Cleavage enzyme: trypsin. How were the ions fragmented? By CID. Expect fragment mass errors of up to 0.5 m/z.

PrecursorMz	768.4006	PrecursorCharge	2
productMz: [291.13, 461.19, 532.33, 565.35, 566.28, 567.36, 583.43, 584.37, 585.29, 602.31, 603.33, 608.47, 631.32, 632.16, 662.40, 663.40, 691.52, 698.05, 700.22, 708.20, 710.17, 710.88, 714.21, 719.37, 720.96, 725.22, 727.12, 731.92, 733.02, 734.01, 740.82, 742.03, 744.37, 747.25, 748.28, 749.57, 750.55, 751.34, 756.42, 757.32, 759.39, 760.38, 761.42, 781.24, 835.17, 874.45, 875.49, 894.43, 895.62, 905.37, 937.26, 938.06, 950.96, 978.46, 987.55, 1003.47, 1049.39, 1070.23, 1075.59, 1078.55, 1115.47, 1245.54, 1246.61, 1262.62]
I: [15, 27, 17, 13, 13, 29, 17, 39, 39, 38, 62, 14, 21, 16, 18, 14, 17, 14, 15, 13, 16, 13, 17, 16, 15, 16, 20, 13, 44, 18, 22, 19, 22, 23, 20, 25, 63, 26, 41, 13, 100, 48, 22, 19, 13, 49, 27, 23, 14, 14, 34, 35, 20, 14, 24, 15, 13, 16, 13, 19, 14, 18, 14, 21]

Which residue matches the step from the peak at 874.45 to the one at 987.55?
Between the peaks lies a gap of 113.10, matching leucine or isoleucine (L/I), for which the residue mass is 113.08.

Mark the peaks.
291.13: y3
461.19: y5
631.32: y7
662.40: b5
874.45: y9
875.49: y9 M+1
905.37: b7
987.55: y10
1075.59: b9
1115.47: y11 or b10-NH3
1245.54: b11
1246.61: b11 M+1
1262.62: y12

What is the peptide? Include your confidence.
1) C[+57.0215]IFQLDQGLGIGSK, probability 0.99

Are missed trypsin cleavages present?
No.

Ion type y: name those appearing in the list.
y3, y5, y7, y9, y10 and y12.

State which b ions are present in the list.
b5, b7, b9 and b11.

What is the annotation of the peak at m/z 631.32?
Identity of m/z 631.32: y7 - the last 7 residues (GLGIGSK), charge 1+.